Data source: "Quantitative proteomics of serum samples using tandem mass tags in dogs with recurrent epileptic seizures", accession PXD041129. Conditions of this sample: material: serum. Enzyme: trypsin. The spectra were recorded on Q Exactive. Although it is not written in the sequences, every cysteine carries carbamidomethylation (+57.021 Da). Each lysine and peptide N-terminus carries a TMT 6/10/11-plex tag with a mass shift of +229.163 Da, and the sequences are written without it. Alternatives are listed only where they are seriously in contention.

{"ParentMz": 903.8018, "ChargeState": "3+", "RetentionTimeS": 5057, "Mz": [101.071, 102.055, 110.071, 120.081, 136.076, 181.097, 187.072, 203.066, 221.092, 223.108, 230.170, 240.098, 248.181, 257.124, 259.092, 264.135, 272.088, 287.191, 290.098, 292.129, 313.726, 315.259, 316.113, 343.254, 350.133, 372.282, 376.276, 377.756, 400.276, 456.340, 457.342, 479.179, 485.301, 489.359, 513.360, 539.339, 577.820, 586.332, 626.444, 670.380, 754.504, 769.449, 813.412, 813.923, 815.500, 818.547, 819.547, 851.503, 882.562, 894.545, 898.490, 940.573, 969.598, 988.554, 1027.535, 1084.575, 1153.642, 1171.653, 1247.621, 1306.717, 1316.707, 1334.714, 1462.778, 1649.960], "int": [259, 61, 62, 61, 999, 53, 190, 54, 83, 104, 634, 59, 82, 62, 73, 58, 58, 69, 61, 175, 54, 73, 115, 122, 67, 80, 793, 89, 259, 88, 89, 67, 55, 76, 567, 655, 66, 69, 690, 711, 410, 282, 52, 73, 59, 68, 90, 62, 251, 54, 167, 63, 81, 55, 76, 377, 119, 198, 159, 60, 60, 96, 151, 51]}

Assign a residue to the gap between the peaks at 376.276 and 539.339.
The distance between the peaks is 163.063, which fits the residue mass of tyrosine (Y), 163.063.

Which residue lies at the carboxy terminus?
Lysine, i.e. K.

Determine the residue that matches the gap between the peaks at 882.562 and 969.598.
The observed gap, 87.036, agrees with the residue mass of serine (S), 87.032.

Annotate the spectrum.
101.071 = imm Q, 102.055 = imm E, 136.076 = imm Y, 187.072 = int GE, 203.066 = int SD, 221.092 = int YG, 230.170 = intact tag, 257.124 = int QQ, 259.092 = int EE, 264.135 = int YQ-CO, 272.088 = int SDS-H2O, 287.191 = b1, 290.098 = int SDS, 292.129 = int YQ, 316.113 = int GEE, 350.133 = int YGE, 372.282 = a2, 376.276 = y1, 400.276 = b2, 479.179 = int YGEE, 513.360 = b3, 539.339 = y2, 626.444 = b4, 670.380 = y3, 754.504 = b5, 769.449 = y4, 882.562 = b6, 898.490 = y5, 969.598 = b7, 1027.535 = y6, 1153.642 = b9-H2O, 1171.653 = b9, 1247.621 = y8, 1306.717 = a10, 1316.707 = b10-H2O, 1334.714 = b10, 1462.778 = b11

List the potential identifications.
GILIQQSDSYQYGEEVMYK 99%

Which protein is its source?
Complement factor H (CFH, A0A8C0S2A6), residues 945 to 963.